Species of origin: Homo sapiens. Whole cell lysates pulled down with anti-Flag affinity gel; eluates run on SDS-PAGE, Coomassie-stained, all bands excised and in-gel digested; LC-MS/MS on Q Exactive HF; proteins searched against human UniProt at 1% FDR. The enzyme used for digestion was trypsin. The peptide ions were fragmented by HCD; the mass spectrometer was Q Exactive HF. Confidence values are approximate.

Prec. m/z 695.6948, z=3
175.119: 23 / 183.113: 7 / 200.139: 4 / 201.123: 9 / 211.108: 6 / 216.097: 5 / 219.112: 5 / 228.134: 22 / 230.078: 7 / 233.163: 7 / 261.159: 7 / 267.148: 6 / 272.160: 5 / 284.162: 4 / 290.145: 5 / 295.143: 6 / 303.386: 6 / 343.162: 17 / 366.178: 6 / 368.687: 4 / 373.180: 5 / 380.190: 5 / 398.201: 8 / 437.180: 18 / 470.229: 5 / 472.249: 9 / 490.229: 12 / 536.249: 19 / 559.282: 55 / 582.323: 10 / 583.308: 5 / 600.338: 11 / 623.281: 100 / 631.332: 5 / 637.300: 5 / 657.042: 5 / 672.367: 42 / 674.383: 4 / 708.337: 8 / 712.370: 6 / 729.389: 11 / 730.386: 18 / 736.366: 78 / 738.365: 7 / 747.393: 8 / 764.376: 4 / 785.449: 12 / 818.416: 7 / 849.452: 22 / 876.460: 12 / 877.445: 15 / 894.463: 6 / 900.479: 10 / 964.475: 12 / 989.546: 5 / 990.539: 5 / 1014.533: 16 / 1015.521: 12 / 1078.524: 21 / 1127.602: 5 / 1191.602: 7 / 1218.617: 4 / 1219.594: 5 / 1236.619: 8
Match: LNTSLAFFLNDLLSVM(+15.99)DR, probability 0.99
PTMs: oxidation on M16; Molecular formula: C93H149N23O29S; Calculated mass: 2084.0612 Da; Precursor mass error: +0.6 ppm; Intensity explained: 88%; Backbone bonds with an ion: 13 of 17; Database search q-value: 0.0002; Protein: Dedicator of cytokinesis protein 7 (DOCK7, Q96N67); Taxon: Homo sapiens
Peak assignments:
175.119: 23 y1 / 183.113: 7 internal SL-H2O / 200.139: 4 a2 / 201.123: 9 internal SL / 211.108: 6 b2-NH3 / 216.097: 5 internal NT / 219.112: 5 internal AF / 228.134: 22 b2 / 230.078: 7 internal ND / 233.163: 7 internal FL-CO / 261.159: 7 internal FL / 267.148: 6 internal FF-CO / 272.160: 5 internal SLA / 284.162: 4 ? / 290.145: 5 y2 / 295.143: 6 internal FF / 303.386: 6 ? / 343.162: 17 internal LND / 366.178: 6 internal AFF / 368.687: 4 y6 2+ / 373.180: 5 y3-CH4SO / 380.190: 5 ? / 398.201: 8 b4-H2O / 437.180: 18 y3 / 470.229: 5 ? / 472.249: 9 y4-CH4SO / 490.229: 12 internal FLND / 536.249: 19 y4 / 559.282: 55 y5-CH4SO / 582.323: 10 b6-H2O / 583.308: 5 b6-NH3 / 600.338: 11 b6 / 623.281: 100 y5 / 631.332: 5 ? / 637.300: 5 ? / 657.042: 5 ? / 672.367: 42 y6-CH4SO / 674.383: 4 ? / 708.337: 8 ? / 712.370: 6 ? / 729.389: 11 b7-H2O / 730.386: 18 b7-NH3 / 736.366: 78 y6 / 738.365: 7 ? / 747.393: 8 b7 / 764.376: 4 ? / 785.449: 12 y7-CH4SO / 818.416: 7 ? / 849.452: 22 y7 / 876.460: 12 b8-H2O / 877.445: 15 b8-NH3 / 894.463: 6 b8 / 900.479: 10 y8-CH4SO / 964.475: 12 y8 / 989.546: 5 b9-H2O / 990.539: 5 b9-NH3 / 1014.533: 16 ? / 1015.521: 12 ? / 1078.524: 21 y9 / 1127.602: 5 y10-CH4SO / 1191.602: 7 y10 / 1218.617: 4 b11-H2O / 1219.594: 5 b11-NH3 / 1236.619: 8 b11